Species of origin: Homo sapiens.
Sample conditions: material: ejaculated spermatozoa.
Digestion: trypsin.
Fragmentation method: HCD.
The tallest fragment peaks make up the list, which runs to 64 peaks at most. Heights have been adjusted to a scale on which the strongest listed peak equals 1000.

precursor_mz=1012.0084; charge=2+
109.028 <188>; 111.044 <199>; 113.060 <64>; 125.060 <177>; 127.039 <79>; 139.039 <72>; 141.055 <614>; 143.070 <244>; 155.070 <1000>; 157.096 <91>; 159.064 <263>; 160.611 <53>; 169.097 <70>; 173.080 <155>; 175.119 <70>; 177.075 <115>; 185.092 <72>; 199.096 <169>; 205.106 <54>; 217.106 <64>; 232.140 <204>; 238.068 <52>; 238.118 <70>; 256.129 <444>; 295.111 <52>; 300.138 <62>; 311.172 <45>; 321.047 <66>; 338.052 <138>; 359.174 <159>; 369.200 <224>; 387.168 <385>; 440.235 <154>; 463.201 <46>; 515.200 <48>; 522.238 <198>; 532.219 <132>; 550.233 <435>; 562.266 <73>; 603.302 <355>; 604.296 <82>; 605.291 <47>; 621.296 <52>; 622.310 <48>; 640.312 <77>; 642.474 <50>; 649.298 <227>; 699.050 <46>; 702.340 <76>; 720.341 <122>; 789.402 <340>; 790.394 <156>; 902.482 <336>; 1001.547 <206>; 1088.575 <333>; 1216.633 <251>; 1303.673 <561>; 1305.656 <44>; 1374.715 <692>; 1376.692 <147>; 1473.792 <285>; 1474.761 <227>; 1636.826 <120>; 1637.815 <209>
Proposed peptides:
#1 SPAMYVASQSVLSVYAHGR | 99%
Formula: C89H139N25O27S
Calculated monoisotopic mass: 2021.9993 Da
Backbone bonds with an ion: 16 of 18
From protein: Actin-like protein 9 (ACTL9, Q8TC94)
Protein positions: 172-190
Protein's organism: Homo sapiens
Measured neutral mass: 2022.002 Da
Explained peaks: 175.119 = y1, 232.140 = y2, 369.200 = y3, 440.235 = y4, 603.302 = y5, 789.402 = y7, 902.482 = y8, 1001.547 = y9, 1088.575 = y10, 1216.633 = y11, 1303.673 = y12, 1374.715 = y13, 1473.792 = y14, 1636.826 = y15, 185.092 = b2, 256.129 = b3, 387.168 = b4, 550.233 = b5, 649.298 = b6, 720.341 = b7, 238.118 = b3-H2O, 532.219 = b5-H2O, 702.340 = b7-H2O, 1637.815 = b16-NH3, 157.096 = a2, 359.174 = a4, 522.238 = a5, 169.097 = PA internal, 295.111 = MY internal, 300.138 = PAM internal, 463.201 = PAMY internal, 562.266 = PAMYV internal